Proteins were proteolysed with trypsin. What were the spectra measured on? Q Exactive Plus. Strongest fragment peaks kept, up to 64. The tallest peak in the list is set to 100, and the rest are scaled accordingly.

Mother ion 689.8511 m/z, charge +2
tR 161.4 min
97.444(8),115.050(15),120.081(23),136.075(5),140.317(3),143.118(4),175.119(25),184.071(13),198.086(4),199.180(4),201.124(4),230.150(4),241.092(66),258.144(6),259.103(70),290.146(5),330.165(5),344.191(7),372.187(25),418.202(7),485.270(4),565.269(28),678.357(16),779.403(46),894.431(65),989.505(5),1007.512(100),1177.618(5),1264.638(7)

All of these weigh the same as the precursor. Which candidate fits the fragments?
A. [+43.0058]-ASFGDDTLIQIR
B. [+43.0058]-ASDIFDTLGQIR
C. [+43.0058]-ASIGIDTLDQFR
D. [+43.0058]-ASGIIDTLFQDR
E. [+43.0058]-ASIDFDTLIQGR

D ([+43.0058]-ASGIIDTLFQDR). b and y ions matched in the spectrum: 4 for A, 4 for B, 11 for C, 14 for D and 4 for E.

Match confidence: fairly high, 90%
Assignments:
mz,ion
175.12,y1
290.15,y2
418.20,y3
565.27,y4
678.36,y5
779.40,y6
894.43,y7
1007.51,y8
1177.62,y10
1264.64,y11
115.05,b1
259.10,b3
372.19,b4
485.27,b5
989.51,y8-18
184.07,b2-18
241.09,b3-18
344.19,a4
258.14,internal SGI
330.17,internal IDT
120.08,immonium F